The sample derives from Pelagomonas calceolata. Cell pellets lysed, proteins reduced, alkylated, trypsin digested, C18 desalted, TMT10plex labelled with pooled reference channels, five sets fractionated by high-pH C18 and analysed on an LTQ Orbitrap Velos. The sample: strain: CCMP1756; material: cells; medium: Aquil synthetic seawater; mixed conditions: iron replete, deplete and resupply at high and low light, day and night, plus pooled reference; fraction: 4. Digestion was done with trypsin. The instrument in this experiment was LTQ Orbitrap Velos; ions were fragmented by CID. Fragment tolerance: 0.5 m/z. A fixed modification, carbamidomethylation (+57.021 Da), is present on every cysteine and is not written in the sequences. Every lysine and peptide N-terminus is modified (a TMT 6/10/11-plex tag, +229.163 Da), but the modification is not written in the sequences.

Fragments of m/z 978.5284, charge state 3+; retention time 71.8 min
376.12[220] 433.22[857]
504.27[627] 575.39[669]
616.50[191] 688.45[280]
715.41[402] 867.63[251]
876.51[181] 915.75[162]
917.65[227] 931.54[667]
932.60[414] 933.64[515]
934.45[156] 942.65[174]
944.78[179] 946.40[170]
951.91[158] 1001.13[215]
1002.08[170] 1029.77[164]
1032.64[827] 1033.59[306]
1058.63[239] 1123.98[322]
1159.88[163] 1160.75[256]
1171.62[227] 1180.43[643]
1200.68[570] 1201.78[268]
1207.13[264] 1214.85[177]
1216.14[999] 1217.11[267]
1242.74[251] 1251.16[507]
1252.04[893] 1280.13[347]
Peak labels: y2 +GK 433.22; y3 +A 504.27; y4 +A 575.39; y5 +L 688.45; y7 +GM 876.51; y8 +G 933.64; y11 +GGL 1160.75; y16++ 867.63; y18++ +PA 951.91; y22++ 1159.88; b4 616.50; b5 +V 715.41; b7 +SE 931.54; b8 +T 1032.64; b10 +PA 1200.68; b17++ 944.78; b18++ +L 1001.13; b19++ +G 1029.77; b21++ +GM 1123.98; b22++ +L 1180.43; b24++ +AA 1251.16; b25++ +G 1280.13; y18-H2O++ 942.65; b7 isotope 932.60; y8 isotope 934.45; b8 isotope 1033.59; b10 isotope 1201.78
Rank 1: ATDVVSETPAPTFDIGGLGGMLAAGK 99%
Theoretical neutral mass: 2932.5622 Da | Precursor error: +0.4 ppm | Share of listed intensity explained: 71% | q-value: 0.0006